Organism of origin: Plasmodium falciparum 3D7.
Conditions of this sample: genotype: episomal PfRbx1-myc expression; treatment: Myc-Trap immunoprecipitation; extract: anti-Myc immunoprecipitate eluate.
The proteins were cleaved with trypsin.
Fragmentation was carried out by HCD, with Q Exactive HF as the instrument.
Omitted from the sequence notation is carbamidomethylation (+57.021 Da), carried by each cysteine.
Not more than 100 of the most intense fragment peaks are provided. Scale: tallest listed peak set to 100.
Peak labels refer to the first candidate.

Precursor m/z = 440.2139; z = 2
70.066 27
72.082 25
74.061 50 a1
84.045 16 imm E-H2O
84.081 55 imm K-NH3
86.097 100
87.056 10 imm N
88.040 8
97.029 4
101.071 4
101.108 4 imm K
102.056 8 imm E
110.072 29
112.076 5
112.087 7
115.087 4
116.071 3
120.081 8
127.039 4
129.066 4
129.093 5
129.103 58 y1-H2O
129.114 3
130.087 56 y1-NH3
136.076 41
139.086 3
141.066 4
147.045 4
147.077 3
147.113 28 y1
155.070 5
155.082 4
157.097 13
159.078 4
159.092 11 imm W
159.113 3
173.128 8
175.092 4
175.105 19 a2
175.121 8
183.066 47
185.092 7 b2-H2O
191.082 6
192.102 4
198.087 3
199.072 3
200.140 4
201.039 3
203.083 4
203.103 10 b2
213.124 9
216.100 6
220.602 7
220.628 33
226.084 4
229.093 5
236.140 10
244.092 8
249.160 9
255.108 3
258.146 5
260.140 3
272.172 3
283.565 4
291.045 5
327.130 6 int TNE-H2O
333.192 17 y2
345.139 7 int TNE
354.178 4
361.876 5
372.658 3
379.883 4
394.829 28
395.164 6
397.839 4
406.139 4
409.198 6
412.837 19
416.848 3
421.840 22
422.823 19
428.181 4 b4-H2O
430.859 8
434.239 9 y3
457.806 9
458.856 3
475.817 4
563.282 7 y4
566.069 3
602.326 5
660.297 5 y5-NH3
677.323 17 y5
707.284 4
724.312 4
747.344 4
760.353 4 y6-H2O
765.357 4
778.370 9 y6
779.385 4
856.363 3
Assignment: TTNETWK
Match probability: 0.99
Mods: none | Formula: C38H58N10O14 | Calculated monoisotopic mass: 878.4134 Da | Intensity explained: 37% | Backbone bonds with an ion: 6 of 6 | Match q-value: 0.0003 | Organism: Plasmodium falciparum | Neutral mass: 878.413 Da | Order not shown by the fragments: none